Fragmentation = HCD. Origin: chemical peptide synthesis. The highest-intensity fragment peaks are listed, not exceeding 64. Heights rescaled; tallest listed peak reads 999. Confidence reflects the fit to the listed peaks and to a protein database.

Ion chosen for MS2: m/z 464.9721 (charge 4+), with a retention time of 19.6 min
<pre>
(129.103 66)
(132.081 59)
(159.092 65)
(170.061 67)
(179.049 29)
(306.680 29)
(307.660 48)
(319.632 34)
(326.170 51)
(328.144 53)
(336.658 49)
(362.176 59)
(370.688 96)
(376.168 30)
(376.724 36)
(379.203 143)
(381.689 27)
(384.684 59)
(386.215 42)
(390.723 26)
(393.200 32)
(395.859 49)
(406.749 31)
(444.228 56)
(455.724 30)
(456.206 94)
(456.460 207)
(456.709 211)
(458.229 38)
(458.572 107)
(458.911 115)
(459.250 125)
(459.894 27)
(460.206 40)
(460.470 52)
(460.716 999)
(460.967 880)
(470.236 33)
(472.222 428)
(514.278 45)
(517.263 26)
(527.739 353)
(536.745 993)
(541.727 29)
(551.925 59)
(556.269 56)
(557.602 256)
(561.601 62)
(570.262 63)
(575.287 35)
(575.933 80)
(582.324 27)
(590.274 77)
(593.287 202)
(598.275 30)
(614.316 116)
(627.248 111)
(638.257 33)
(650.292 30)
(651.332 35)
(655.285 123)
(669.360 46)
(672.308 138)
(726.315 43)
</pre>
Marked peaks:
  386.215 y3 +NPR
  514.278 y4 +Q
  651.332 y5 +H
  326.170 y5²⁺
  472.222 y7²⁺ +YE
  536.745 y8²⁺ +E
  593.287 y9²⁺ +I
  395.859 y9³⁺
  557.602 y13³⁺
  672.308 b5
  336.658 b5²⁺
  393.200 b6²⁺ +I
  381.689 y6-H2O²⁺
  527.739 y8-H2O²⁺
  655.285 b5-NH3
  328.144 b5-NH3²⁺
  384.684 b6-NH3²⁺
  460.470 p-H2O⁴⁺
  460.716 p-NH3⁴⁺
  159.092 W immonium
  460.967 p-NH3⁴⁺ 13C
Assignment: WKDQNIEYEHQNPR, confident
Elemental formula: C81H117N25O26
Explained intensity: 64%
Bonds covered: 7 of 13
Observed mass: 1855.859 Da
Stretches of unproven order: K2-N5, Y8-E9, N12-R14